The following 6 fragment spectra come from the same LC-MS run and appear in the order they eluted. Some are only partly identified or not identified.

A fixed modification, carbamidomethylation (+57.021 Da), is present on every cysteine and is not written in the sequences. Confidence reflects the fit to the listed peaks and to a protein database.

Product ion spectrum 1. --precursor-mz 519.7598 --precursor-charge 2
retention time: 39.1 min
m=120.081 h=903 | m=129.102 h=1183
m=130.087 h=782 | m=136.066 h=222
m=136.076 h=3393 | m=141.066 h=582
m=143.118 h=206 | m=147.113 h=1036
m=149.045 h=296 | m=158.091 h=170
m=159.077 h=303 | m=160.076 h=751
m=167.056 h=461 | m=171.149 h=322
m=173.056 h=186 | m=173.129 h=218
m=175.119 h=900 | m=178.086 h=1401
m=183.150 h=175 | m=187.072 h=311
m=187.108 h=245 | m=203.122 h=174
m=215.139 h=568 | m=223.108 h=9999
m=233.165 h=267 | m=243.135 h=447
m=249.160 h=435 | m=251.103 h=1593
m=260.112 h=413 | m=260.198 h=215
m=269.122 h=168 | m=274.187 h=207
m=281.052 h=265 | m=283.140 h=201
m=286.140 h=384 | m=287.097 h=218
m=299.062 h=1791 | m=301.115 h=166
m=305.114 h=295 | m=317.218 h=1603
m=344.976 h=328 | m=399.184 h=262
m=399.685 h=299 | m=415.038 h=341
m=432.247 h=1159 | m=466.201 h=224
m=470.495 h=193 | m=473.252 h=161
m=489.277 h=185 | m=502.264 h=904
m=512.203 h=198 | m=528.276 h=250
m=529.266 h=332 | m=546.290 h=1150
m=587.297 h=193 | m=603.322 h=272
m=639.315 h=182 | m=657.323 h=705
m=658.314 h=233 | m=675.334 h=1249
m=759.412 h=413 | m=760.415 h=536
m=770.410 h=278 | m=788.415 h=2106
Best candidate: SYLENN[Deamidated]GIK
Estimated confidence: near certain
Alternatives: none in contention
Monoisotopic mass: 1037.5029 Da
Explained intensity: 63%
Cleavages seen: 7 of 8
Interpreted peaks: 129.102 is y1-18, 130.087 is y1-17, 136.076 is imm. Y, 147.113 is y1, 173.056 is int. N[Deamidated]G, 215.139 is int. LE-28, 223.108 is a2, 243.135 is int. LE, 251.103 is b2, 260.198 is y2, 286.140 is int. N[Deamidated]GI, 287.097 is int. NN[Deamidated]G, 317.218 is y3, 432.247 is y4, 529.266 is y5-17, 546.290 is y5, 657.323 is y6-18, 675.334 is y6, 770.410 is y7-18, 788.415 is y7

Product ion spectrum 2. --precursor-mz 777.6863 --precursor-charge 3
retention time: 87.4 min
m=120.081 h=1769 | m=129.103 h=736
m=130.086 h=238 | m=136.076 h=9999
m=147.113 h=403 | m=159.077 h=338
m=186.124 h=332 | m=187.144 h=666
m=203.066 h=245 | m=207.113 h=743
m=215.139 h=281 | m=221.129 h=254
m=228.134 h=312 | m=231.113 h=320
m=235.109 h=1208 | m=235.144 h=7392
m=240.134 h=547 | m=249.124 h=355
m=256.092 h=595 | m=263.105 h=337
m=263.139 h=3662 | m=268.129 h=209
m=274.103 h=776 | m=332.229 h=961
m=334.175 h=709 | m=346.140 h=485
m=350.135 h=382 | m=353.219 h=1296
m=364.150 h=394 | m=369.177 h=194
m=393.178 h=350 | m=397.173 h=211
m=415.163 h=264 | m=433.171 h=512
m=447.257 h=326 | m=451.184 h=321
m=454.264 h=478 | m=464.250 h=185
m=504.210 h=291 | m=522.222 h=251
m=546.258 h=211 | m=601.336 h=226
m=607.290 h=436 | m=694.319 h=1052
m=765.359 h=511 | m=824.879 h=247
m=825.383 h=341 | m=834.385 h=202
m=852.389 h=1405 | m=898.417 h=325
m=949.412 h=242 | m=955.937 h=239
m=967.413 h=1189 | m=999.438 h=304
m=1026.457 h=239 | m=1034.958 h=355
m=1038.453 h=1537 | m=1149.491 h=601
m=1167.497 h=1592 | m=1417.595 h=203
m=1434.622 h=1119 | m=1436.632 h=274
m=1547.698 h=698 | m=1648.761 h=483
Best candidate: VYASDFTLN[Ammonia-loss]GIEADSASCDGKK
Estimated confidence: likely
Alternatives: none in contention
Interpreted peaks: 120.081 is imm. F, 129.103 is y1-18, 130.086 is y1-17, 136.076 is imm. Y, 147.113 is y1, 159.077 is int. AS, 186.124 is int. GK, 187.144 is int. TL-28, 203.066 is int. SD, 207.113 is int. YA-28, 215.139 is int. TL, 221.129 is int. FT-28, 231.113 is int. FT-18, 235.109 is int. YA, 235.144 is a2, 249.124 is int. FT, 256.092 is int. ASD-18, 263.105 is int. DF, 263.139 is b2, 268.129 is int. LN[Ammonia-loss]G, 274.103 is int. ASD, 332.229 is y3, 334.175 is b3, 346.140 is int. DFT-18, 350.135 is int. SDF, 364.150 is int. DFT, 369.177 is int. TLN[Ammonia-loss]G, 397.173 is int. N[Ammonia-loss]GIE, 447.257 is y4, 451.184 is int. SDFT, 607.290 is y5, 694.319 is y6, 765.359 is y7, 824.879 is y16^2+, 825.383 is y16^2+ isotope, 834.385 is y8-18, 852.389 is y8, 898.417 is y17^2+, 949.412 is y9-18, 955.937 is y18^2+, 967.413 is y9, 999.438 is y19^2+, 1026.457 is y20-17^2+, 1034.958 is y20^2+, 1038.453 is y10, 1149.491 is y11-18, 1167.497 is y11, 1417.595 is y14-17, 1434.622 is y14, 1547.698 is y15, 1648.761 is y16

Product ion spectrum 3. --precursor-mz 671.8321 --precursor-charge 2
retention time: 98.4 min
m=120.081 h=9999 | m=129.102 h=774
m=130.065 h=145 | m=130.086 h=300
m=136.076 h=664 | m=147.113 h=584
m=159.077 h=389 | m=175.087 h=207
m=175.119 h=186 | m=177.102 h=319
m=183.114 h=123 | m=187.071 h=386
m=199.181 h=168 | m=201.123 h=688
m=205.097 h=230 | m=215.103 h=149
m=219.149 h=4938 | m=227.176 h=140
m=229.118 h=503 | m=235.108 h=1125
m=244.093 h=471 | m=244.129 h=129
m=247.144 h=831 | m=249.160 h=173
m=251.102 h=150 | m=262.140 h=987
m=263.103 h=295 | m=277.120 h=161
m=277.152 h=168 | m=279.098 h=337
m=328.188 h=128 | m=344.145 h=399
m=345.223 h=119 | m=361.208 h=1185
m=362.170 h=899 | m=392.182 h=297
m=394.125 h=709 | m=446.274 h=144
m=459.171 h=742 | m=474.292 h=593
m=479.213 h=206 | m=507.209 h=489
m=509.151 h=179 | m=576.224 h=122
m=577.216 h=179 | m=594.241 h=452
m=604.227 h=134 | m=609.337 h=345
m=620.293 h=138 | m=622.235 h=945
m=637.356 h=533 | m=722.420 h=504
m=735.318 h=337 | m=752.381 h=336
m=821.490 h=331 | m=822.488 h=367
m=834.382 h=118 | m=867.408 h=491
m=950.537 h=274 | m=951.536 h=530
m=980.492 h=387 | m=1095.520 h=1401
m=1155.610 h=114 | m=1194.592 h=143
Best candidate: FVDLDDYIVDK selected as M+1
Estimated confidence: near certain
Alternatives: none in contention
Monoisotopic mass: 1340.6500 Da
Explained intensity: 75%
Cleavages seen: 10 of 10
Interpreted peaks: 120.081 is imm. F, 129.102 is y1-18, 130.086 is y1-17, 136.076 is imm. Y, 147.113 is y1, 201.123 is int. DL-28, 215.103 is int. VD, 219.149 is a2, 229.118 is int. DL, 244.129 is y2-18, 247.144 is b2, 249.160 is int. YI-28, 251.102 is int. DY-28, 262.140 is y2, 277.152 is int. YI, 279.098 is int. DY, 328.188 is int. VDL, 344.145 is int. DLD, 361.208 is y3, 362.170 is b3, 392.182 is int. DYI, 394.125 is int. DDY, 459.171 is int. DLDD, 474.292 is y4, 507.209 is int. LDDY, 637.356 is y5, 752.381 is y6, 867.408 is y7, 980.492 is y8, 1095.520 is y9, 1194.592 is y10

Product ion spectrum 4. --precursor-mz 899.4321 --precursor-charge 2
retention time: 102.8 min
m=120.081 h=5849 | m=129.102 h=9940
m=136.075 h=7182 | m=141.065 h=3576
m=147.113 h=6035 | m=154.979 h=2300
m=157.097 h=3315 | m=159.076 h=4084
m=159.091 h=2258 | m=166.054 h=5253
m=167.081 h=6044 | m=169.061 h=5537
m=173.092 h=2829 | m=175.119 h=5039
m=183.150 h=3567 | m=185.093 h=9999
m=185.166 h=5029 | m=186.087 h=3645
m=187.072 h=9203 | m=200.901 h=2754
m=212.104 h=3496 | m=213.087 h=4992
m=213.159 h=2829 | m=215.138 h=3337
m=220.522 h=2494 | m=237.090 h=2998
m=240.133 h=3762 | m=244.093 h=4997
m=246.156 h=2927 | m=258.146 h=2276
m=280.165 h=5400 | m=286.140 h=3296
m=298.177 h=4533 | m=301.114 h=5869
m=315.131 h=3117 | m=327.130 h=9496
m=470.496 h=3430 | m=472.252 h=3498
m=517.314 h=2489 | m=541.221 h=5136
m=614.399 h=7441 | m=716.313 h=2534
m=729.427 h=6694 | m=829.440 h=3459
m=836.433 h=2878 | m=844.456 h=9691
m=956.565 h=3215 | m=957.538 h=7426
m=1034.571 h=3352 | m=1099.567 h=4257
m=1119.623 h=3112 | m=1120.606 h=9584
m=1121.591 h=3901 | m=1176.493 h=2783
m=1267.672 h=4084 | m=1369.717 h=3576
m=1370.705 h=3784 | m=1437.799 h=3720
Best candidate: GEQDTFYIN[Deamidated]DNLVLR
Estimated confidence: near certain
Alternatives: none in contention
Monoisotopic mass: 1796.8581 Da
Explained intensity: 32%
Cleavages seen: 9 of 14
Interpreted peaks: 120.081 is imm. F, 136.075 is imm. Y, 159.076 is a2, 169.061 is b2-18, 175.119 is y1, 187.072 is b2, 315.131 is b3, 614.399 is y5, 729.427 is y6, 844.456 is y7, 957.538 is y8, 1120.606 is y9, 1267.672 is y10

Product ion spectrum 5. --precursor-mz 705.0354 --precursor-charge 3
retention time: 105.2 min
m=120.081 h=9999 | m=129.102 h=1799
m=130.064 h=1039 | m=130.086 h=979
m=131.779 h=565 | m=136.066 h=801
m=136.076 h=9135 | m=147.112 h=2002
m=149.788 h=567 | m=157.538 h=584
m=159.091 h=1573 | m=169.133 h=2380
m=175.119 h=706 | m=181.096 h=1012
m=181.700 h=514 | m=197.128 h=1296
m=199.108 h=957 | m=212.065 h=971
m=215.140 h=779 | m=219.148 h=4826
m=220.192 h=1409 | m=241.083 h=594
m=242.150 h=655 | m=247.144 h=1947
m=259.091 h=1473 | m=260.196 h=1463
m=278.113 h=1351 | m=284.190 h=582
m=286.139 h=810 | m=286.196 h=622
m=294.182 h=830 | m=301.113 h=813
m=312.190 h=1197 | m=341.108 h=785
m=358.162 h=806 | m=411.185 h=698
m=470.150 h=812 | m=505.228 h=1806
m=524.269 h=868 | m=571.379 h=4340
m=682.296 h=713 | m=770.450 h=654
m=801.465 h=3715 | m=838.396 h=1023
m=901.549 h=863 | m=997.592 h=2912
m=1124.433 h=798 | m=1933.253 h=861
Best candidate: FVEEIGYYNPVTEPTIIK selected as M+1
Estimated confidence: very likely
Alternatives: none in contention
Monoisotopic mass: 2111.0827 Da
Explained intensity: 77%
Cleavages seen: 8 of 17
Interpreted peaks: 120.081 is imm. F, 129.102 is y1-18, 130.086 is y1-17, 136.076 is imm. Y, 147.112 is y1, 169.133 is int. PV-28, 181.096 is int. PT-18, 197.128 is int. PV, 199.108 is int. PT, 215.140 is int. TI, 219.148 is a2, 241.083 is int. EE-18, 247.144 is b2, 259.091 is int. EE, 260.196 is y2, 278.113 is int. YN, 286.196 is y5^2+, 294.182 is int. PTI-18, 312.190 is int. PTI, 358.162 is int. VEE, 505.228 is b4, 524.269 is int. PVTEP, 571.379 is y5, 801.465 is y7, 838.396 is b7, 997.592 is y9

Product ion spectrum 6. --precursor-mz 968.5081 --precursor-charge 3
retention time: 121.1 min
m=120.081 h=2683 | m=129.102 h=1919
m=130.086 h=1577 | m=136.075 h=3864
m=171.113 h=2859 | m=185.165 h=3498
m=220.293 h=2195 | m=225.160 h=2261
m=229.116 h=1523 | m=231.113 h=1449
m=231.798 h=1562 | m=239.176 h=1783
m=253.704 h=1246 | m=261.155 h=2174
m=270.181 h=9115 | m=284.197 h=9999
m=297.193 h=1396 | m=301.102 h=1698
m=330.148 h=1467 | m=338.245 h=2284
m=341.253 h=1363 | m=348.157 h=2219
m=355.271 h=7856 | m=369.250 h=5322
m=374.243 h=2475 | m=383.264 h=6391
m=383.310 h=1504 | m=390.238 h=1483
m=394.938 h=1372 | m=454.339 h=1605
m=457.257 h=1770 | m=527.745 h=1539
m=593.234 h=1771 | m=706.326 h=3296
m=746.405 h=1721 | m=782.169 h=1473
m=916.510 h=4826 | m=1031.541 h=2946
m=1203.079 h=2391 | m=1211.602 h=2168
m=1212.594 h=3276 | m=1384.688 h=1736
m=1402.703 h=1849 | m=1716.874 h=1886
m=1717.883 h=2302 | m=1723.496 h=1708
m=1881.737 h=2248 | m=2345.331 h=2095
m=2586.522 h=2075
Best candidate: IGLVVPSYMNINSIEELN[Deamidated]GIKDELGGK
Estimated confidence: very likely
Alternatives: none in contention
Monoisotopic mass: 2902.4998 Da
Explained intensity: 63%
Cleavages seen: 11 of 26
Interpreted peaks: 129.102 is y1-18, 130.086 is y1-17, 136.075 is imm. Y, 171.113 is b2, 261.155 is y3, 270.181 is int. GLV, 284.197 is b3, 330.148 is int. PSY-18, 348.157 is int. PSY, 355.271 is a4, 369.250 is int. GLVV, 374.243 is y4, 383.264 is b4, 706.326 is int. PSYMNI, 746.405 is y7, 916.510 is y9, 1031.541 is y10, 1203.079 is y22-17^2+, 1211.602 is y22^2+, 1384.688 is y13-18, 1402.703 is y13, 1716.874 is y16, 1717.883 is y16 isotope

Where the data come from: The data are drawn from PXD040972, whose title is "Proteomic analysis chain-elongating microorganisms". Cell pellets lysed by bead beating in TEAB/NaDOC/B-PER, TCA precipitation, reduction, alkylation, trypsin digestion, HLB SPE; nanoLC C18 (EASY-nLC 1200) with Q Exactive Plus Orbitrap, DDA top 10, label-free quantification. Experimental condition: organism: Clostridium kluyveri-dominated enrichment culture; material: cell pellet; medium: mineral medium. Digestion: trypsin. Frag. method: HCD.